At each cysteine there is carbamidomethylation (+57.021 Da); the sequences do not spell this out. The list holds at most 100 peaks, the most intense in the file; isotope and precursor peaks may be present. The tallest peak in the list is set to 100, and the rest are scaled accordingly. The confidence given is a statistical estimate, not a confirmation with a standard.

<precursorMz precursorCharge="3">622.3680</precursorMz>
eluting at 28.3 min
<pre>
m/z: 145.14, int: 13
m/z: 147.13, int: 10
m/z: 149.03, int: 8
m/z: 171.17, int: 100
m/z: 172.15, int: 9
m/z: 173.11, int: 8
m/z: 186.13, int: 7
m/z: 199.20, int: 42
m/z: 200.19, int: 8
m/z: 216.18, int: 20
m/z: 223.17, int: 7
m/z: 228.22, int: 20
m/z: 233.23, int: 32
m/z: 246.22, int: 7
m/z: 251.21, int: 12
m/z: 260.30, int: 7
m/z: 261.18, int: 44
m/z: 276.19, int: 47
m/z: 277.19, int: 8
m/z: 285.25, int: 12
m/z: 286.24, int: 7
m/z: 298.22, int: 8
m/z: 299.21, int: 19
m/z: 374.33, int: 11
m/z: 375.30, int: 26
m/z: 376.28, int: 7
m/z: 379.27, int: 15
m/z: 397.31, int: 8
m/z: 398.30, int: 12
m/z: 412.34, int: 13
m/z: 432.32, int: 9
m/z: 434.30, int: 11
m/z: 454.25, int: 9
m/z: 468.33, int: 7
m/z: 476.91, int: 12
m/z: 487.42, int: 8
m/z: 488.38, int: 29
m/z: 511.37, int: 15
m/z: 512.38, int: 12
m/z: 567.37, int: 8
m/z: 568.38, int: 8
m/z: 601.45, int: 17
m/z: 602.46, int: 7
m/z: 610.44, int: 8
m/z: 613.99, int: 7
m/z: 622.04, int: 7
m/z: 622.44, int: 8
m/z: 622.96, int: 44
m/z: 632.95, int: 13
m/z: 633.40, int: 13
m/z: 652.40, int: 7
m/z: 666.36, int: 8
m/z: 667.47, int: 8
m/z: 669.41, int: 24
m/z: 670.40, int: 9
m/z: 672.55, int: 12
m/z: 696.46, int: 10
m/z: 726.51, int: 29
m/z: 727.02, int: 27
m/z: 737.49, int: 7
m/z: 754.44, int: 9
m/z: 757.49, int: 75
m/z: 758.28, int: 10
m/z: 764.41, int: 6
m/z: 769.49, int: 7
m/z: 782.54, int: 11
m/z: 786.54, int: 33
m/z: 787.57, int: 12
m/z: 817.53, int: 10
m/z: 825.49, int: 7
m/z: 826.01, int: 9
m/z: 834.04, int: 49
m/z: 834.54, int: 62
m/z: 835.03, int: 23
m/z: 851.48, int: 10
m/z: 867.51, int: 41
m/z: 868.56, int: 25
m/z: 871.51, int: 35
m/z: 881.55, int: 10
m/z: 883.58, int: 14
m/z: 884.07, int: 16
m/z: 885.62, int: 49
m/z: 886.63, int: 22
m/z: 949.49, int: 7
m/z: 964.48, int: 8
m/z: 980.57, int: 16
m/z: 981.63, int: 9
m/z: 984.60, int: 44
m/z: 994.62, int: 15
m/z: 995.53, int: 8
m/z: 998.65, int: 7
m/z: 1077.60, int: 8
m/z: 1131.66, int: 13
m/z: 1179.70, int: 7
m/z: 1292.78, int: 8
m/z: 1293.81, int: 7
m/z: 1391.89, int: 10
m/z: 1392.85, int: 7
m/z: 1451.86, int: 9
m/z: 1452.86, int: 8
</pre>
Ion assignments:
* 171.17 = a2
* 199.20 = b2
* 276.19 = y2
* 286.24 = b3
* 375.30 = y3
* 376.28 = y3 13C
* 397.31 = b4-NH3
* 434.30 = b9 2+
* 488.38 = y4
* 511.37 = b5
* 601.45 = y5
* 602.46 = y5 13C
* 632.95 = b13 2+
* 672.55 = y6
* 696.46 = b7
* 726.51 = y14 2+
* 769.49 = y7-NH3
* 782.54 = a8
* 786.54 = y7
* 787.57 = y7 13C
* 834.04 = y16 2+
* 867.51 = b9
* 883.58 = y17 2+
* 885.62 = y8
* 886.63 = y8 13C
* 980.57 = b10
* 981.63 = b10 13C
* 998.65 = y9
* 1451.86 = y14
* 1452.86 = y14 13C
What it could be: {"VVSKPGQNGIVNAILVKE": "high, 99%"}
Bonds covered: 14 of 17 | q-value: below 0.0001 | Organism: Nitrosopumilus maritimus | Observed mass: 1864.082 Da

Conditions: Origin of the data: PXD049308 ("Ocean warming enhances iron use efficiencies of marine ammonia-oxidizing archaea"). Source species: Nitrosopumilus maritimus SCM1. Experimental condition: strain: SCM1; material: whole cells; medium: trace metal clean medium with 1 mM ammonia. Digestion: trypsin. The instrument used was Orbitrap Fusion. The fragment scans are low resolution (about ±0.5 m/z).